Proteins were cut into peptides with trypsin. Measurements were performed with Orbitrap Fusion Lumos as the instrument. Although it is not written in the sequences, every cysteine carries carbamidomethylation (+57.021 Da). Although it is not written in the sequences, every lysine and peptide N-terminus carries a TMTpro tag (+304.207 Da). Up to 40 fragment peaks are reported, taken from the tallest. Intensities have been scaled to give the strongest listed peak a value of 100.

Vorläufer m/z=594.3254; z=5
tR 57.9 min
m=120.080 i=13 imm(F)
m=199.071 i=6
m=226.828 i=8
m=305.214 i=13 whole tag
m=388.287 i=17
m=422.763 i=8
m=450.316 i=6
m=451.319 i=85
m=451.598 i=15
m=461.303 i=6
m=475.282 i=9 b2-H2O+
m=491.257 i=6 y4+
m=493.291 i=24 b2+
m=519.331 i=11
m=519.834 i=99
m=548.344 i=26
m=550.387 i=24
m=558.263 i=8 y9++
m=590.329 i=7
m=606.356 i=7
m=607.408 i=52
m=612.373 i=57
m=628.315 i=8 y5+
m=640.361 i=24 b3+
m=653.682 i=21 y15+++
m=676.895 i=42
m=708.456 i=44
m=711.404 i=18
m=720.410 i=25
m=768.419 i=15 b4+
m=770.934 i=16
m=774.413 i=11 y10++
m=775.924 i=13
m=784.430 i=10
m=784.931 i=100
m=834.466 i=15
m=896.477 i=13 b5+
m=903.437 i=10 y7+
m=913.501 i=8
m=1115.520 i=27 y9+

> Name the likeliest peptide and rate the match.
STFQQLPGTGVKPDQFHSQTR
Match confidence: very strong, 99%

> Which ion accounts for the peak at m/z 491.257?
m/z 491.257, ion y4+, the last 4 residues (SQTR), charge 1+.